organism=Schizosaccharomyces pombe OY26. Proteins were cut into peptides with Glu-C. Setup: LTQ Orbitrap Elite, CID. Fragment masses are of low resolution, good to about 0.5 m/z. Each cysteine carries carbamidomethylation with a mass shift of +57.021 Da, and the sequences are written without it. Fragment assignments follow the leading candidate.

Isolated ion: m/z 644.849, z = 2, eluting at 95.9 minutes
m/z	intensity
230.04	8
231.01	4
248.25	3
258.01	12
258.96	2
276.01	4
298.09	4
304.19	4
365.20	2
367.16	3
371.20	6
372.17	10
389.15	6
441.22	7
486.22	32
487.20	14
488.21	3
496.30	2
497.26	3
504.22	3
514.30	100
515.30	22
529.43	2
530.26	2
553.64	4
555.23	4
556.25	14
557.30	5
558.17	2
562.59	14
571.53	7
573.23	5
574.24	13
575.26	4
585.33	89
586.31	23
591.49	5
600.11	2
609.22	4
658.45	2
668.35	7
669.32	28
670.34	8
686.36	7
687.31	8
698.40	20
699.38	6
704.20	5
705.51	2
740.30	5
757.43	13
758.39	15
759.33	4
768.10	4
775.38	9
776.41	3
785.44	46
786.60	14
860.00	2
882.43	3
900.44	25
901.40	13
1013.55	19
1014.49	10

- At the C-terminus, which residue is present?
  Glutamate [E].

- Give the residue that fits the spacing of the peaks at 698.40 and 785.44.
  The residue matching the gap of 87.04 is serine (S), residue mass 87.03.

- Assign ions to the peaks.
  304.19 [y2 +RE]; 514.30 [y4 +PL]; 585.33 [y5 +A]; 698.40 [y6 +I]; 785.44 [y7 +S]; 900.44 [y8 +D]; 1013.55 [y9 +L]; 276.01 [b2 +QF]; 389.15 [b3 +L]; 504.22 [b4 +D]; 704.20 [b6 +SI]; 775.38 [b7 +A]; 496.30 [y4-H2O]; 497.26 [y4-NH3]; 882.43 [y8-H2O]; 258.01 [b2-H2O]; 371.20 [b3-H2O]; 372.17 [b3-NH3]; 486.22 [b4-H2O]; 573.23 [b5-H2O]; 574.24 [b5-NH3]; 686.36 [b6-H2O]; 687.31 [b6-NH3]; 757.43 [b7-H2O]; 758.39 [b7-NH3]; 248.25 [a2]; 515.30 [y4 M+1]; 575.26 [b5-NH3 M+1]; 586.31 [y5 M+1]; 699.38 [y6 M+1]; 759.33 [b7-NH3 M+1]; 776.41 [b7 M+1]; 786.60 [y7 M+1]; 901.40 [y8 M+1]; 1014.49 [y9 M+1]

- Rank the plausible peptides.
  #1 QFLDSIAPLRE 99%

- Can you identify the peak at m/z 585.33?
  m/z 585.33 represents y5, namely the last 5 residues (APLRE), charge 1+.

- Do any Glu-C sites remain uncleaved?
  Zero missed sites.

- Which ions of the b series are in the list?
  b2, b3, b4, b6 and b7.